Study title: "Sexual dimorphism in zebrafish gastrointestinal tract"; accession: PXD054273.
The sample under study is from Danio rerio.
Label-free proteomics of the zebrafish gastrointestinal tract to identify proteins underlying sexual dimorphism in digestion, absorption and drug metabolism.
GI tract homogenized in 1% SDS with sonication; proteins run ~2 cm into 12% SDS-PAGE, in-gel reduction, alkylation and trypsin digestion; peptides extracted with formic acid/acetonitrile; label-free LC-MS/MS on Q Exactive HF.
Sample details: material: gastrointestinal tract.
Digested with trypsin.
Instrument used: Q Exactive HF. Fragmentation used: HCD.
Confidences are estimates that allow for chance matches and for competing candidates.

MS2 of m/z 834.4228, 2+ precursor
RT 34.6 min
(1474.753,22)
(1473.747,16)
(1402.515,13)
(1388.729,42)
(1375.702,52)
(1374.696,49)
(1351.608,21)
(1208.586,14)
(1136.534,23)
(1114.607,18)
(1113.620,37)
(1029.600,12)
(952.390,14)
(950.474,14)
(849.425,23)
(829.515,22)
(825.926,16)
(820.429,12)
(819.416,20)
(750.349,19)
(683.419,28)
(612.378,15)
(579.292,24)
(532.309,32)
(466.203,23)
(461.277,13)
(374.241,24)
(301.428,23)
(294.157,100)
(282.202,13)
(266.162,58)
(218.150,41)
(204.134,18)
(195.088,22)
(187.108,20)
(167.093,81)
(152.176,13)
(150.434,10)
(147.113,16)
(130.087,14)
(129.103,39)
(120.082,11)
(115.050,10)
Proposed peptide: H(cam)VGDLGNVTADASGVAK
Match probability: 90%
Competing matches: none close
PTMs: carbamidomethylation on H1 | Formula: C69H114N22O26 | Cleavages seen: 13 of 16 | Protein match: Superoxide dismutase [Cu-Zn] (sod1, O73872) | Position in protein: 81-97 | Taxon: Danio rerio | Precursor neutral mass: 1666.831 Da
Peak identities:
(1474.753,22) (y16 isotope)
(1473.747,16) (y16)
(1402.515,13) (unassigned)
(1388.729,42) (unassigned)
(1375.702,52) (y15 isotope)
(1374.696,49) (y15)
(1351.608,21) (b14)
(1208.586,14) (unassigned)
(1136.534,23) (b11)
(1114.607,18) (unassigned)
(1113.620,37) (unassigned)
(1029.600,12) (unassigned)
(952.390,14) (unassigned)
(950.474,14) (b9)
(849.425,23) (b8)
(829.515,22) (unassigned)
(825.926,16) (unassigned)
(820.429,12) (unassigned)
(819.416,20) (y9)
(750.349,19) (b7)
(683.419,28) (unassigned)
(612.378,15) (unassigned)
(579.292,24) (b5)
(532.309,32) (y6)
(466.203,23) (b4)
(461.277,13) (y5)
(374.241,24) (y4)
(301.428,23) (unassigned)
(294.157,100) (b2)
(282.202,13) (unassigned)
(266.162,58) (a2)
(218.150,41) (y2)
(204.134,18) (unassigned)
(195.088,22) (unassigned)
(187.108,20) (unassigned)
(167.093,81) (a1)
(152.176,13) (unassigned)
(150.434,10) (unassigned)
(147.113,16) (y1)
(130.087,14) (y1-NH3)
(129.103,39) (y1-H2O)
(120.082,11) (unassigned)
(115.050,10) (unassigned)